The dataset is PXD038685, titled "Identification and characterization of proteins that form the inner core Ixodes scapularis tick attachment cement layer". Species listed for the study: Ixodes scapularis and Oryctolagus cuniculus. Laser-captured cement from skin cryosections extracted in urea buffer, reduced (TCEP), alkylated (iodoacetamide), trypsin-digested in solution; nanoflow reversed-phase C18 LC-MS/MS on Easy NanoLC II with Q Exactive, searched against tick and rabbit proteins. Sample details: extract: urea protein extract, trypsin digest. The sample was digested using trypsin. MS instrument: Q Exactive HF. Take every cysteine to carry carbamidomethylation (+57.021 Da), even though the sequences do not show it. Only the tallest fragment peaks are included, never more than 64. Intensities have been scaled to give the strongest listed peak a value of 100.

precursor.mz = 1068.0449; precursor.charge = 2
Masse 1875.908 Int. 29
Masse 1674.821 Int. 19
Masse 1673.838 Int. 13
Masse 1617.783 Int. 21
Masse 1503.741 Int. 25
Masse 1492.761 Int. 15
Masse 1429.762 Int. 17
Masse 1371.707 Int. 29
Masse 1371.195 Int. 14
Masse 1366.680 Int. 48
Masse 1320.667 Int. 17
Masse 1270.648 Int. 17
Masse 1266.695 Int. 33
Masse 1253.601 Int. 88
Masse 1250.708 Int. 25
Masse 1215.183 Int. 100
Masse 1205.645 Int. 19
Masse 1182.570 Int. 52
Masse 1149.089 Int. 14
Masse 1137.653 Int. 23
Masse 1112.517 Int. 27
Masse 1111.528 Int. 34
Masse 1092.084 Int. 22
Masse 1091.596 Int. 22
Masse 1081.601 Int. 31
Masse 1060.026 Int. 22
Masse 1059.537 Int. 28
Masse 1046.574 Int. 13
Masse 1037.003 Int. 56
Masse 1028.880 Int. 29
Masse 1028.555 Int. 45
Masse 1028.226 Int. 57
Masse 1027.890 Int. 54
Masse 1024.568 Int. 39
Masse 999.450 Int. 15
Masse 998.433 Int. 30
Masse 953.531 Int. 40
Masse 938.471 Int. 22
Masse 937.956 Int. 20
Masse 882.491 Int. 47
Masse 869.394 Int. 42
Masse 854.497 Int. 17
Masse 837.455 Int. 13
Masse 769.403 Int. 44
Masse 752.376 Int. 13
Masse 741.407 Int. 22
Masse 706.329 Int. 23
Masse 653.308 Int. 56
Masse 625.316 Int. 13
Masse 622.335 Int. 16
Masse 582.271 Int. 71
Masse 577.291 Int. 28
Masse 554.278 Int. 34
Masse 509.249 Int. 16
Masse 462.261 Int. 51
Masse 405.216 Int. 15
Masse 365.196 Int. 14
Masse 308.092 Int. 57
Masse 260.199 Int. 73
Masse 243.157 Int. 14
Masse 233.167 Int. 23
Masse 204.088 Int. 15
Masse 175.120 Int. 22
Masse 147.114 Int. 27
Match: FISGLNHLAALEYEDSDIK (prob. 0.99)
Elemental formula: C96H147N23O32
Precursor mass error: +8.0 ppm
Intensity explained: 49%
Cleavages seen: 15 of 18
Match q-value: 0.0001
Measured neutral mass: 2134.075 Da
Order taken from the database: F1-I2, S3-G4, S16-D17
Ion assignments: 1253.601: y11, 260.199: y2, 1182.570: y10, 462.261: y4, 1366.680: y12, 882.491: b8, 769.403: b7, 869.394: y7, 953.531: b9, 1024.568: b10, 1111.528: y9, 1266.695: b12, 998.433: y8, 1875.908: b17, 577.291: y5, 1059.537: p-NH3(2+), 147.114: y1, 1503.741: y13, 706.329: y6, 233.167: a2, 1137.653: b11, 741.407: a7, 1617.783: y14, 937.956: y17(2+), 1429.762: b13, 854.497: a8, 405.216: b4, 365.196: internal-LNH, 752.376: y13(2+), 1673.838: b15